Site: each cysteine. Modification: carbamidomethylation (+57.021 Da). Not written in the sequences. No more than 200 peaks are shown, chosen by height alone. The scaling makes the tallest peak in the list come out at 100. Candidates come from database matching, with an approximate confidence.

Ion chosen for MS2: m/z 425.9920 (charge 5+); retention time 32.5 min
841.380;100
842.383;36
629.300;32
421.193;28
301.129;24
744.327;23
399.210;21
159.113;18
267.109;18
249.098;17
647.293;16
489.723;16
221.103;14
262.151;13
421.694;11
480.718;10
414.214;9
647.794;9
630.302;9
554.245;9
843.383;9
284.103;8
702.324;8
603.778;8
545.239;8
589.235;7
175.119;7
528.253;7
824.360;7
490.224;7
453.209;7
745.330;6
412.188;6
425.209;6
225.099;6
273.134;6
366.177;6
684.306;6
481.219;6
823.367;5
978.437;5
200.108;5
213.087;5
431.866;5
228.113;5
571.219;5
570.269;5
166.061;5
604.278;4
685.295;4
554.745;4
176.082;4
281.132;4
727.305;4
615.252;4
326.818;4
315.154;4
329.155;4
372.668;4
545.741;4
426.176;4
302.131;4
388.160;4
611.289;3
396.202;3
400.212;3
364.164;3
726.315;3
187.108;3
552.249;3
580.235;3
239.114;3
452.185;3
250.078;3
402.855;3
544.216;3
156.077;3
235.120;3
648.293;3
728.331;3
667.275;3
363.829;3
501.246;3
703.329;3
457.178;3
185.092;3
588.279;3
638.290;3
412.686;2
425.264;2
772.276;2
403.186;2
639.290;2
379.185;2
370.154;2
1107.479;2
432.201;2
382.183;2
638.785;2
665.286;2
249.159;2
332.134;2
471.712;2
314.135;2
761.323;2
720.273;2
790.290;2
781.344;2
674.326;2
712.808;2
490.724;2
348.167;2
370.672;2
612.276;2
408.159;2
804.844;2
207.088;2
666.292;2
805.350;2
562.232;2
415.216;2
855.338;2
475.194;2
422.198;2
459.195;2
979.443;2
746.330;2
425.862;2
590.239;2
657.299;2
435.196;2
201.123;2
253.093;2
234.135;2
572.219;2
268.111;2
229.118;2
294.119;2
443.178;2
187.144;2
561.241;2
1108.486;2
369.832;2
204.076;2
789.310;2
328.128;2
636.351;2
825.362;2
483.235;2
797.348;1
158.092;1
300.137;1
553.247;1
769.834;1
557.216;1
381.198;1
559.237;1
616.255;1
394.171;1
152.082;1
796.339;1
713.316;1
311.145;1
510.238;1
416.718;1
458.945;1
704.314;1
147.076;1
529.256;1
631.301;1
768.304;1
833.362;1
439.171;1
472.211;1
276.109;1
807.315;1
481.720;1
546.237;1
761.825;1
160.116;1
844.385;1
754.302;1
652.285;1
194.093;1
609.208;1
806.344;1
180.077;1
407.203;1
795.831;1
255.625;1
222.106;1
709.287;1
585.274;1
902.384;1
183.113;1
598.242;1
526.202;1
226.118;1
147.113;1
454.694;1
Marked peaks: 158.092 is y1-NH3, 159.113 is int SV-CO, 160.116 is int SV-CO 13C, 175.119 is y1, 185.092 is int PD-CO, 187.108 is int SV, 200.108 is y3²⁺, 201.123 is int VE-CO, 207.088 is int HS-H2O, 213.087 is int PD, 225.099 is int HS, 229.118 is int VE, 235.120 is int HP, 239.114 is int EH-CO, 249.098 is int EH-H2O, 249.159 is a2, 255.625 is y4-H2O²⁺, 262.151 is y2, 267.109 is int EH, 268.111 is int EH 13C, 273.134 is int YH-CO, 281.132 is y7³⁺, 301.129 is int YH, 302.131 is int YH 13C, 314.135 is int PDT, 315.154 is y5²⁺, 326.818 is y8³⁺, 348.167 is int VEH-H2O, 364.164 is int EHP, 366.177 is int VEH, 369.832 is y9³⁺, 370.154 is int YHS-H2O, 372.668 is y6²⁺, 381.198 is y3-H2O, 382.183 is y3-NH3, 388.160 is int YHS, 396.202 is b3-H2O, 399.210 is y3, 400.212 is y3 13C, 402.855 is y10³⁺, 403.186 is y10³⁺ 13C, 412.188 is y7-H2O²⁺, 412.686 is y7-H2O²⁺ 13C, 414.214 is b3, 415.216 is b3 13C, 421.193 is y7²⁺, 421.694 is y7²⁺ 13C, 422.198 is y7²⁺ 13C2, 426.176 is int HSSN, 431.866 is y11³⁺, 432.201 is y11³⁺ 13C, 443.178 is int PDTE, 452.185 is b8-NH3²⁺, 453.209 is int SVEH, 475.194 is int YHSS, 480.718 is y8-H2O²⁺, 481.219 is y8-H2O²⁺ 13C, 481.720 is y8-H2O²⁺ 13C2, 483.235 is b4-H2O, 489.723 is y8²⁺, 490.224 is y8²⁺ 13C, 490.724 is y8²⁺ 13C2, 501.246 is b4, 510.238 is b9²⁺, 528.253 is y4, 529.256 is y4 13C, 545.239 is y9-H2O²⁺, 545.741 is y9-H2O²⁺ 13C, 554.245 is y9²⁺, 554.745 is y9²⁺ 13C, 570.269 is b5-H2O, 580.235 is int PDTEH, 588.279 is b5, 603.778 is y10²⁺, 604.278 is y10²⁺ 13C, 611.289 is y5-H2O, 612.276 is y5-NH3, 629.300 is y5, 630.302 is y5 13C, 631.301 is y5 13C2, 638.290 is y11-H2O²⁺, 647.293 is y11²⁺, 647.794 is y11²⁺ 13C, 648.293 is y11²⁺ 13C2, 674.326 is a6, 684.306 is b6-H2O, 685.295 is b6-NH3, 702.324 is b6, 703.329 is b6 13C, 712.808 is y12²⁺, 713.316 is y12²⁺ 13C, 726.315 is y6-H2O, 727.305 is y6-NH3, 744.327 is y6, 745.330 is y6 13C, 746.330 is y6 13C2, 761.323 is y13-NH3²⁺, 761.825 is y13-NH3²⁺ 13C, 769.834 is y13²⁺, 804.844 is y14-NH3²⁺, 805.350 is y14-NH3²⁺ 13C, 823.367 is y7-H2O, 824.360 is y7-NH3, 825.362 is y7-NH3 13C, 833.362 is b7, 841.380 is y7, 842.383 is y7 13C, 843.383 is y7 13C2, 844.385 is y7 13C3, 902.384 is b8-H2O, 978.437 is y8, 979.443 is y8 13C, 1107.479 is y9, 1108.486 is y9 13C
Suggested sequence: LYHSSNMSVEHPDTEHSR
Conf.: 99%
Modifications: none
Elemental formula: C88H132N28O32S
Theoretical neutral mass: 2124.9283 Da
Explained intensity: 79%
Backbone bonds with an ion: 15 of 17
Organism: Segatella baroniae
Observed mass: 2124.924 Da

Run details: Sample organism: Segatella baroniae B14. The sample: strain: B14; material: cells; medium: M2-B. Cleaved with trypsin. Mass spectrometer: Q Exactive HF. Fragmentation method: HCD.